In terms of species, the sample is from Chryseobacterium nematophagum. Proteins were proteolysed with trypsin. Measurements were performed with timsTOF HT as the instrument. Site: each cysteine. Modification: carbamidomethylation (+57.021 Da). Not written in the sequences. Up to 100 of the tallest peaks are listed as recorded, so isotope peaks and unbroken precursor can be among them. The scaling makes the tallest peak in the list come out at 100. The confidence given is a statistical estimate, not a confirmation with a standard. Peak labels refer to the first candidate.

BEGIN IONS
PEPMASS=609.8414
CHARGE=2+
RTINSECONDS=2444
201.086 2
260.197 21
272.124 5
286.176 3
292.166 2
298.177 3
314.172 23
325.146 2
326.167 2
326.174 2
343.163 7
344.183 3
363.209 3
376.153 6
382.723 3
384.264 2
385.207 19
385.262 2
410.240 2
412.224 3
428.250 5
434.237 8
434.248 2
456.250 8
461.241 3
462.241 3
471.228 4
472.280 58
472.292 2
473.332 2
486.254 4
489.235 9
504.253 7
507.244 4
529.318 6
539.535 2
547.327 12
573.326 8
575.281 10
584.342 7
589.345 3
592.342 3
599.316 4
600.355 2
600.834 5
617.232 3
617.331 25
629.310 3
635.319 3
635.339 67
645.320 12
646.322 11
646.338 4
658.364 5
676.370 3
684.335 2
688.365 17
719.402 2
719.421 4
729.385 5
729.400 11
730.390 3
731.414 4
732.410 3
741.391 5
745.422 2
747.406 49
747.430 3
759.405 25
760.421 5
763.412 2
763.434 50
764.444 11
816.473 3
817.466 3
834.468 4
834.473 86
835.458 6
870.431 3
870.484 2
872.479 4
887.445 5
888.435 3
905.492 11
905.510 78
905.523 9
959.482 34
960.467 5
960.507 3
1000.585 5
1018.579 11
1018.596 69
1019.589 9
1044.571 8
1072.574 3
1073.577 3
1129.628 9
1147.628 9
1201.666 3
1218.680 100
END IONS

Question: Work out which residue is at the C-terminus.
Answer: K (lysine).

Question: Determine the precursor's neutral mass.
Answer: (m/z − 1.00728) × 2 = 1217.668 Da.

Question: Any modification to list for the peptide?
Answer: No modification to report.

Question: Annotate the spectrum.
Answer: y2+ 260.197; y4+ 472.280; y5+ 635.339; y6+ 763.434; y7+ 834.473; y8+ 905.510; y9+ 1018.596; y10+ 1147.628; b2+ 201.086; b3+ 314.172; b4+ 385.207; b5+ 456.250; b6+ 584.342; b7+ 747.406; b9+ 959.482; b10+ 1072.574; y5-H2O+ 617.331; y6-H2O+ 745.422; y7-H2O+ 816.473; y9-H2O+ 1000.585; y10-H2O+ 1129.628; b7-H2O+ 729.400; a3+ 286.176; a5+ 428.250; a10+ 1044.571; parent-H2O++ 600.834; parent+ 1218.680; internal-KY 292.166; internal-PDI 326.174; internal-YPD 376.153; internal-LAAK 384.264; internal-AAKY 434.237; internal-YPDI 489.235; b10+ 13C 1073.577

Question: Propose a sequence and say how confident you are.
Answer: AELAAKYPDIK
ID confidence: 0.99

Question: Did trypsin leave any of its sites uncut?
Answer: It contains 1, located after K6.

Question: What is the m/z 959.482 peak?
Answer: Peak m/z 959.482 -> b9+: the first 9 residues (AELAAKYPD), charge 1+.